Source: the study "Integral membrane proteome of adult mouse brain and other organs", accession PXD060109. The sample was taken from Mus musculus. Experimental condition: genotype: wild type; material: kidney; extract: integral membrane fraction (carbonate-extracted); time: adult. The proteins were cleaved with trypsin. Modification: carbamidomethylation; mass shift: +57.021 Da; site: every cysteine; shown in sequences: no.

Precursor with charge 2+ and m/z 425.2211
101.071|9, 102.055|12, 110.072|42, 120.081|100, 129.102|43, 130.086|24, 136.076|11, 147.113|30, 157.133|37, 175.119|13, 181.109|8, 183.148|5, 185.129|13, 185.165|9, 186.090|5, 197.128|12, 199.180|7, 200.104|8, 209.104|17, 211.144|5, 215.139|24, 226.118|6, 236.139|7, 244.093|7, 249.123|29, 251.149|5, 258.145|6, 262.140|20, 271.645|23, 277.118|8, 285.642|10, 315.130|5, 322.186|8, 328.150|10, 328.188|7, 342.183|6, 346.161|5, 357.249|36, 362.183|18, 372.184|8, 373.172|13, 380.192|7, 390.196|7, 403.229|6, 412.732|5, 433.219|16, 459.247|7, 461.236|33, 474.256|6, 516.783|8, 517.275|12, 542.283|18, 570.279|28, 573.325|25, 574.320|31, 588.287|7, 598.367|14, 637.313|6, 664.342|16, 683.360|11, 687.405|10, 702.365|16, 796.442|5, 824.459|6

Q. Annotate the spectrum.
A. 147.113 y1 +K; 357.249 y3 +PL; 573.325 y5 +SE; 702.365 y6 +E; 277.118 b2 +FE; 129.102 y1-H2O; 130.086 y1-NH3; 249.123 a2; 102.055 imm(E); 120.081 imm(F)

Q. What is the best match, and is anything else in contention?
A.
#1 FESEPLK [90%]
Apparently also in the isolation window: ELHAHLLAQDK (3+), giving 262.140 y2; 380.192 b3; 390.196 y3; 461.236 y4; 574.320 y5; 588.287 b5; 687.405 y6; 824.459 y7